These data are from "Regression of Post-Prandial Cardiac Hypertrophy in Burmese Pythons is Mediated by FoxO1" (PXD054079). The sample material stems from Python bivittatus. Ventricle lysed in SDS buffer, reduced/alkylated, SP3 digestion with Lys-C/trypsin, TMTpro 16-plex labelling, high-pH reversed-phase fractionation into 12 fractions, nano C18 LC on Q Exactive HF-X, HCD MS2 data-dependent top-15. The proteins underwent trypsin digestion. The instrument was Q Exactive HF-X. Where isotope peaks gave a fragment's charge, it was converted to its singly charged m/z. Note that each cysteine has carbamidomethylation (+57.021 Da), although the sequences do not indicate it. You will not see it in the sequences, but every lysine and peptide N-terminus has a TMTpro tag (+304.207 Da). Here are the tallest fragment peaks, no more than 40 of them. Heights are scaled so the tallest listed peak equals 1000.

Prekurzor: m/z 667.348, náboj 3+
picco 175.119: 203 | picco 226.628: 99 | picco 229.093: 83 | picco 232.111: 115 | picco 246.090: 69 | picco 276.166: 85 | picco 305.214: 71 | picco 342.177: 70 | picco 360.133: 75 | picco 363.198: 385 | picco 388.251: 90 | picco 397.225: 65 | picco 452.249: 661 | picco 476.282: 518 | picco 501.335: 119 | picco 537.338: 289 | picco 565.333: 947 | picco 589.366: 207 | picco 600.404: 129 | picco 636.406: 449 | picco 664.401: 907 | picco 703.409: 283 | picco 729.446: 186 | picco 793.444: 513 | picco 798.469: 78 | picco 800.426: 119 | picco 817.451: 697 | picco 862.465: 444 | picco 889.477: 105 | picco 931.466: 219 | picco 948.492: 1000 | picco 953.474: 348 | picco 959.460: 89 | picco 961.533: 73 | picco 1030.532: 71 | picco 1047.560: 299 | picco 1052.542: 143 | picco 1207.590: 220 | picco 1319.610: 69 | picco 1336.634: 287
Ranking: {"M[Oxidation]IVECVMNNIISTR": "firm, 99%"}
Elemental formula: C77[13C]7H147N21[15N]2O26S3
Calculated monoisotopic mass: 1999.0225 Da
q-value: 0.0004
Neutral mass: 1999.022 Da
Peak assignments:
- y_1, 175.119
- internal NN, 229.093
- internal MN, 246.090
- y_2, 276.166
- whole tag, 305.214
- internal NNI, 342.177
- internal MNN, 360.133
- y_3, 363.198
- b_1, 452.249
- y_4, 476.282
- b_2-CH4SO, 501.335
- a_2, 537.338
- b_2, 565.333
- y_5, 589.366
- b_3-CH4SO, 600.404
- a_3, 636.406
- b_3, 664.401
- y_6, 703.409
- b_4-CH4SO, 729.446
- b_4, 793.444
- y_7-NH3, 800.426
- y_7, 817.451
- b_5-CH4SO, 889.477
- y_8-NH3, 931.466
- y_8, 948.492
- b_5, 953.474
- y_9-NH3, 1030.532
- y_9, 1047.560
- b_6, 1052.542
- y_10, 1207.590
- y_11-NH3, 1319.610
- y_11, 1336.634